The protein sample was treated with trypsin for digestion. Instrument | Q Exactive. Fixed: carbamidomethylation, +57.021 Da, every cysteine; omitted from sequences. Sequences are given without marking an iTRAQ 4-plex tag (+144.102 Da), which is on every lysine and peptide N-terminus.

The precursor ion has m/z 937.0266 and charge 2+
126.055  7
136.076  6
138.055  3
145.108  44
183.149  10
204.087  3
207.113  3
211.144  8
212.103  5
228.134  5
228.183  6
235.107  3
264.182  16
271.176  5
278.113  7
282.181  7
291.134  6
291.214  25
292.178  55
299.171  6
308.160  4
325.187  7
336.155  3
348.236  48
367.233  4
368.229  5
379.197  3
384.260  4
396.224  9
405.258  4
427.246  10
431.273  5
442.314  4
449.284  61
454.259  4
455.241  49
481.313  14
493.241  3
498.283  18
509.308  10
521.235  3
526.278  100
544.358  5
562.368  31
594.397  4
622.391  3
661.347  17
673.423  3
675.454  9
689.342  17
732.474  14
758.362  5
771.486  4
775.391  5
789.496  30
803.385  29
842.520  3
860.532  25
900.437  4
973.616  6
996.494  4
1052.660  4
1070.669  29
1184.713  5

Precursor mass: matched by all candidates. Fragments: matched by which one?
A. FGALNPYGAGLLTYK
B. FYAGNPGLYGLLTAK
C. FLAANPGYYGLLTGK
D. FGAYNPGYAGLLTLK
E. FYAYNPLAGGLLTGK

E. Looking at matched b and y ions, we get 2 for A, 4 for B, 8 for C, 2 for D and 17 for E.

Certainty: high, 99%
Assignments: 136.076 = imm. Y, 145.108 = whole tag, 183.149 = internal-PL-CO, 207.113 = internal-YA-CO, 211.144 = internal-PL, 212.103 = internal-NP, 228.134 = internal-GGL, 235.107 = internal-YA, 264.182 = a1, 278.113 = internal-YN, 282.181 = internal-PLA, 291.214 = y1, 292.178 = b1, 299.171 = internal-LAGG, 325.187 = internal-NPL, 348.236 = y2, 396.224 = internal-NPLA, 427.246 = a2, 431.273 = y3-H2O, 449.284 = y3, 455.241 = b2, 498.283 = a3, 509.308 = internal-PLAGGL, 526.278 = b3, 544.358 = y4-H2O, 562.368 = y4, 661.347 = a4, 675.454 = y5, 689.342 = b4, 732.474 = y6, 771.486 = y7-H2O, 775.391 = a5, 789.496 = y7, 803.385 = b5, 842.520 = y8-H2O, 860.532 = y8, 900.437 = b6, 973.616 = y9, 996.494 = b7-NH3, 1052.660 = y10-H2O, 1070.669 = y10, 1184.713 = y11